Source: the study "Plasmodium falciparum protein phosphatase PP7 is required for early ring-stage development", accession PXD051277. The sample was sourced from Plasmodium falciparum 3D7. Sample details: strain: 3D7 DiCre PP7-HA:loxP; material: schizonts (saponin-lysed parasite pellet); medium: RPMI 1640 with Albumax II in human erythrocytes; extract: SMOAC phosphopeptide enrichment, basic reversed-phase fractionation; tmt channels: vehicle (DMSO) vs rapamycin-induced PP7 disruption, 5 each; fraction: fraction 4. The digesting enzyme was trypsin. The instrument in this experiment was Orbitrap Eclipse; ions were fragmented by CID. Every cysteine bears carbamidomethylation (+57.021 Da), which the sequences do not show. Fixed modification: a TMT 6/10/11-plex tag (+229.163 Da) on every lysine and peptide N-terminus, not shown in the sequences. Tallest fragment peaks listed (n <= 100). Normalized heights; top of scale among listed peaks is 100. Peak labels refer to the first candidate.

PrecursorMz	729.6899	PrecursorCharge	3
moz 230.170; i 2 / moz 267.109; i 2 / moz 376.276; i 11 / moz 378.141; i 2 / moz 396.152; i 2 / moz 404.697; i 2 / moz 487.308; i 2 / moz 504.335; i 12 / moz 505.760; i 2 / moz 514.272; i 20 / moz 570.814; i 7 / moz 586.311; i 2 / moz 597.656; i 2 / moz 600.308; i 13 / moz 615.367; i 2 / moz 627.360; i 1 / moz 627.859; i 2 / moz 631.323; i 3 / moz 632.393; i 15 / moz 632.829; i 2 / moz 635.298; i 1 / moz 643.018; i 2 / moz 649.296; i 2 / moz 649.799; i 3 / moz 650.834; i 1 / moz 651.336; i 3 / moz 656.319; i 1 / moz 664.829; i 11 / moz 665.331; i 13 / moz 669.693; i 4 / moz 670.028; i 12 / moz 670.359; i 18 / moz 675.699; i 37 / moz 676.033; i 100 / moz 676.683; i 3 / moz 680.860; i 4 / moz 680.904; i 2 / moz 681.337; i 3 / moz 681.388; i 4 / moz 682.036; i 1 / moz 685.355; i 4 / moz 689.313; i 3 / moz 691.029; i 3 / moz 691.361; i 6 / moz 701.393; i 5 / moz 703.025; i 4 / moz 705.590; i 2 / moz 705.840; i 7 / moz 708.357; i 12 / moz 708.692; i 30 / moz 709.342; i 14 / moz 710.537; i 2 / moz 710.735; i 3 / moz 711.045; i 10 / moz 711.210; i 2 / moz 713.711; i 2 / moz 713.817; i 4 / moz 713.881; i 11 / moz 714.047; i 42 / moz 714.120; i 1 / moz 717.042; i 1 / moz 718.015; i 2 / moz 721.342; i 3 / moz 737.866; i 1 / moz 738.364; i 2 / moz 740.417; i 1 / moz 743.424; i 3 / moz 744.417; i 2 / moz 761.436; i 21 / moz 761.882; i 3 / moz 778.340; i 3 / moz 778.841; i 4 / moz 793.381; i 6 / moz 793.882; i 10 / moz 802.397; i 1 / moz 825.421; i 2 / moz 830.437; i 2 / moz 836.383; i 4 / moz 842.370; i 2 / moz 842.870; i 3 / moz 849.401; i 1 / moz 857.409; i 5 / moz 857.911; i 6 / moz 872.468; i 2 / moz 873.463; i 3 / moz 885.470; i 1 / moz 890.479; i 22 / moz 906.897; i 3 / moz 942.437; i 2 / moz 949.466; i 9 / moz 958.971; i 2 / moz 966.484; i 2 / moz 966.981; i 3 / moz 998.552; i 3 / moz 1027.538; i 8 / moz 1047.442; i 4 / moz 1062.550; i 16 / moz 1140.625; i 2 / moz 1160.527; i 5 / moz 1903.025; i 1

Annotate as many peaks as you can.
376.276,y1
504.335,y2
632.393,y3
761.436,y4
890.479,y5
1027.538,y6
514.272,y6^2
1140.625,y7
570.814,y7^2
627.360,y8^2
1047.442,b6
1160.527,b7
649.296,b8^2
713.817,b9^2
778.340,b10^2
842.370,b11^2
487.308,y2-NH3
615.367,y3-NH3
743.424,y4-H2O
744.417,y4-NH3
872.468,y5-H2O
505.760,y6-NH3^2
689.313,b4-H3PO4
836.383,b5-H3PO4
949.466,b6-H3PO4
1062.550,b7-H3PO4
600.308,b8-H3PO4^2
664.829,b9-H3PO4^2
793.381,b11-H3PO4^2
857.409,b12-H3PO4^2
708.357,prec-CH4SO^3
378.141,internal-HEE-H2O
396.152,internal-HEE
230.170,cleaved tag
649.799,b8^2 iso1
665.331,b9-H3PO4^2 iso1
708.692,prec-CH4SO^3 iso1
778.841,b10^2 iso1
793.882,b11-H3PO4^2 iso1
842.870,b11^2 iso1
857.911,b12-H3PO4^2 iso1

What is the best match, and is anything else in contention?
NM[+15.9949]ES[+79.9663]FIIHEEQQK
P(correct): 0.99

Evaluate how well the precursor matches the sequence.
Computed m/z 729.6901, giving -0.3 ppm error.

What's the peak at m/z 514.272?
m/z 514.272 represents y6^2, namely the last 6 residues (HEEQQK), charge 2+.

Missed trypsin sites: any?
Missed sites: 0.